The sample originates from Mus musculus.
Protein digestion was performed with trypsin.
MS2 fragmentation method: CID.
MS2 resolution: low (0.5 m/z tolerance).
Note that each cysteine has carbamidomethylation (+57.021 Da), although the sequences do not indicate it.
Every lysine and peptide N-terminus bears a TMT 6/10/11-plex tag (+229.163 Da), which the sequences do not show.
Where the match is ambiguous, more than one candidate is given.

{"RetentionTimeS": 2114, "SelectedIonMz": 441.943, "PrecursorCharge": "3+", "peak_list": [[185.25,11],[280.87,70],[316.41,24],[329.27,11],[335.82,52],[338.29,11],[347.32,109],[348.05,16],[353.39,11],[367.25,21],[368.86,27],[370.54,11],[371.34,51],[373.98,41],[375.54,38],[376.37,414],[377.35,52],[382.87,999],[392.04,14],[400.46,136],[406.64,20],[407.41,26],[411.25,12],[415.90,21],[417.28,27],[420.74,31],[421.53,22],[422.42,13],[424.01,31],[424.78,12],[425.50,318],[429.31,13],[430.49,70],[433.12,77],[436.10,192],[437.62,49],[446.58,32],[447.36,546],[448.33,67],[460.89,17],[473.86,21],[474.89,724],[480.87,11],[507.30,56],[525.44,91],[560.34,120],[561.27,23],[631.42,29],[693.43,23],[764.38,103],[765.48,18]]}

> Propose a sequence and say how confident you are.
HASPAALAK 0.99

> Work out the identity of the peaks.
mz,ion
382.87,b6^2
474.89,b8^2
447.36,y2
376.37,y1
436.10,prec-H2O^3
400.46,y6^2
560.34,y3
347.32,b5^2
764.38,b6
525.44,b3
280.87,y3^2
448.33,y2 iso1
507.30,b3-H2O
377.35,y1 iso1
631.42,y4
316.41,y4^2
693.43,b5
561.27,y3 iso1
367.25,b1
765.48,b6 iso1

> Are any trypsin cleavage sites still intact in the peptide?
None present.